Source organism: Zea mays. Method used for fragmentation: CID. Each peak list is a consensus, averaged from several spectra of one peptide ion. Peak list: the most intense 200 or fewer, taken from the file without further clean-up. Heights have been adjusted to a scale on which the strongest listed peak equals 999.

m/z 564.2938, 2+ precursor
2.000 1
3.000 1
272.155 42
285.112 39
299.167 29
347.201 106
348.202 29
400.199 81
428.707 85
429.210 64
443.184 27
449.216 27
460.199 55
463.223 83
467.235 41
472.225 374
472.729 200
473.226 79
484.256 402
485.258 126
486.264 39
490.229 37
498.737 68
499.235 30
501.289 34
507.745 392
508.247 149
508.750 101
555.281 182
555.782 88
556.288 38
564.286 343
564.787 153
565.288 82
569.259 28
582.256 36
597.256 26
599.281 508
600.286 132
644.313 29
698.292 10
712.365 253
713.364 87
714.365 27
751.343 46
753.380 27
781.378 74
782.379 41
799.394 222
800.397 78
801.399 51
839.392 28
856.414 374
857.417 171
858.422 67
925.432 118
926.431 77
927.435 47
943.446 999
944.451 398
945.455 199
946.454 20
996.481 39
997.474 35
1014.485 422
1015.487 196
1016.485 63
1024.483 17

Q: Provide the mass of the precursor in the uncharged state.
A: Result 1126.573 Da; calc: (m/z − 1.00728) × 2.

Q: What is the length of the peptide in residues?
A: It has 11 residues.

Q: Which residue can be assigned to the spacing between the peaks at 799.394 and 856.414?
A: The spacing of 57.020 matches glycine (G), whose residue mass is 57.021.

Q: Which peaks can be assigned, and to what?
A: y3 +TAR 347.201; y4 +H 484.256; y5 +D 599.281; y6 +I 712.365; y7 +S 799.394; y7++ 400.199; y8 +G 856.414; y8++ 428.707; y9 +S 943.446; y9++ 472.225; y10 +A 1014.485; y10++ 507.745; b3 +LAS 272.155; b7 644.313; b8 +H 781.378; y4-NH3 467.235; y5-NH3 582.256; y8-NH3 839.392; y9-H2O 925.432; y9-H2O++ 463.223; y10-H2O 996.481; y10-H2O++ 498.737; a8 753.380; parent-H2O++ 555.281; parent++ 564.286; y3 iso1 348.202; y8++ iso1 429.210; y9++ iso1 472.729; y9++ iso2 473.226; y4 iso1 485.258; y4 iso2 486.264; y10-H2O++ iso1 499.235; y10++ iso1 508.247; y10++ iso2 508.750; parent-H2O++ iso1 555.782; parent-H2O++ iso2 556.288; parent++ iso1 564.787; parent++ iso2 565.288; y5 iso1 600.286; y6 iso1 713.364; y6 iso2 714.365; b8 iso1 782.379; y7 iso1 800.397; y7 iso2 801.399; y8 iso1 857.417; y8 iso2 858.422; y9-H2O iso1 926.431; y9-H2O iso2 927.435; y9 iso1 944.451; y9 iso2 945.455; y9 iso3 946.454; y10-H2O iso1 997.474; y10 iso1 1015.487; y10 iso2 1016.485

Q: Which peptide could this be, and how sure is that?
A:
1. LASGSIDHTAR (99%)

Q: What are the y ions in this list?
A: y3, y4, y5, y6, y7, y8, y9 and y10.

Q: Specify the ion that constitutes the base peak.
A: m/z 943.446 corresponds to y9, i.e. the last 9 residues (SGSIDHTAR), charge 1+.

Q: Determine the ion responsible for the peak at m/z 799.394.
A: Ion: y7. m/z: 799.394. Corresponds to the last 7 residues (SIDHTAR), charge 1+.